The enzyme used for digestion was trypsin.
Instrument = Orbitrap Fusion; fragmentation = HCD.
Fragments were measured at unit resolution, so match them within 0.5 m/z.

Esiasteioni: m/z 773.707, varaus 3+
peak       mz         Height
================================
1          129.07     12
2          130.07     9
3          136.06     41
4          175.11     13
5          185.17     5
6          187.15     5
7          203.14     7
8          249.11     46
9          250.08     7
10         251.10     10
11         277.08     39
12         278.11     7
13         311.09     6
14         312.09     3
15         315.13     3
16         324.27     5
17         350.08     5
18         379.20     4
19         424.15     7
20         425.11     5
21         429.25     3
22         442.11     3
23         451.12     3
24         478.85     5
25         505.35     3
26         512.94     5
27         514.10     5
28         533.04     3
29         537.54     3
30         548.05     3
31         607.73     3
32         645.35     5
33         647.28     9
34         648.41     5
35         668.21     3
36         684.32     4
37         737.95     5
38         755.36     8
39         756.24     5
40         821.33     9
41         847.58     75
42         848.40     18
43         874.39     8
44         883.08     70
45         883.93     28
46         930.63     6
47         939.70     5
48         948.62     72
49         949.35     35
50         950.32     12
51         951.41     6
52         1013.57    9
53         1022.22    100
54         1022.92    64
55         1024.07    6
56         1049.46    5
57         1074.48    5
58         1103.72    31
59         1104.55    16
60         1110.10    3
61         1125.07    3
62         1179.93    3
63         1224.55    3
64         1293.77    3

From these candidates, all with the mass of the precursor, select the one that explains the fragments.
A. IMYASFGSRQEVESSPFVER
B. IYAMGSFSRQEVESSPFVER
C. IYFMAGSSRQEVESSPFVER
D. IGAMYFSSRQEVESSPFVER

Choose C, IYFMAGSSRQEVESSPFVER. Totals of matched b and y ions: 9 for A, 11 for B, 14 for C and 8 for D.

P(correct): 0.99
Annotation:
y1 +R 175.11
y5 647.28
y5^2+ 324.27
y7 +SS 821.33
y9 +VE 1049.46
y15^2+ 847.58
y16^2+ +A 883.08
y17^2+ +M 948.62
y18^2+ +F 1022.22
y19^2+ +Y 1103.72
b2 +IY 277.08
b3 +F 424.15
a2 249.11
y16-17^2+ or y16-18^2+ 874.39
b9 or y18-17^2+ 1013.57
imm. Y 136.06
y5 M+1 648.41